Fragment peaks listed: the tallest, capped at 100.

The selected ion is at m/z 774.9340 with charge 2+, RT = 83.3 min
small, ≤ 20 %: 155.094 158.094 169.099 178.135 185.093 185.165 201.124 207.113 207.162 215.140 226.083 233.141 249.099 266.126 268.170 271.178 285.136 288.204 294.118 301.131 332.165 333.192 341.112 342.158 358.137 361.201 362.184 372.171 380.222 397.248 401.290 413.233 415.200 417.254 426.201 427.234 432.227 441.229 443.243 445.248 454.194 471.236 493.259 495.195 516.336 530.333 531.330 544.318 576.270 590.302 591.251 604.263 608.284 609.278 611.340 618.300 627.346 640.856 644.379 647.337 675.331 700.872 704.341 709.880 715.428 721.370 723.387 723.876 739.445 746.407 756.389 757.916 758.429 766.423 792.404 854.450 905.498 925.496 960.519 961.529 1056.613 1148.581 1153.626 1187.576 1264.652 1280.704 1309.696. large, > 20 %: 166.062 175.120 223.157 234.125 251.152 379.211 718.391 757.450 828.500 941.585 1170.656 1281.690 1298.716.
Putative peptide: LHQNDIAINELIR, probability 0.99
Chemical formula: C67H113N21O21
Mass error: +7.4 ppm
Explained intensity: 65%
Cleavages seen: 12 of 12
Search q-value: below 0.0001
Marked peaks:
| m/z | ion |
|---|---|
| 175.12 | y1 |
| 288.20 | y2 |
| 401.29 | y3 |
| 530.33 | y4 |
| 644.38 | y5 |
| 828.50 | y7 |
| 941.59 | y8 |
| 1056.61 | y9 |
| 1170.66 | y10 |
| 1298.72 | y11 |
| 718.39 | y12(2+) |
| 251.15 | b2 |
| 379.21 | b3 |
| 493.26 | b4 |
| 608.28 | b5 |
| 721.37 | b6 |
| 792.40 | b7 |
| 905.50 | b8 |
| 1148.58 | b10 |
| 158.09 | y1-17 |
| 271.18 | y2-17 |
| 627.35 | y5-17 |
| 739.45 | y6-18 |
| 1153.63 | y10-17 |
| 1280.70 | y11-18 |
| 1281.69 | y11-17 |
| 640.86 | y11-18(2+) |
| 709.88 | y12-17(2+) |
| 233.14 | b2-18 |
| 361.20 | b3-18 |
| 362.18 | b3-17 |
| 591.25 | b5-17 |
| 704.34 | b6-17 |
| 223.16 | a2 |
| 766.42 | parent-17(2+) |
| 266.13 | internal HQ |
| 358.14 | internal QND |
| 495.20 | internal HQND |

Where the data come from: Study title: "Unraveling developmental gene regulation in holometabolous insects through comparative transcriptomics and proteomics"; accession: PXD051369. The specimen is from Bombyx mori. The sample: material: whole animal; time: egg, freshly laid (white); stage: egg. Protease: trypsin. Fragmentation by HCD; spectra measured on Orbitrap Exploris 480.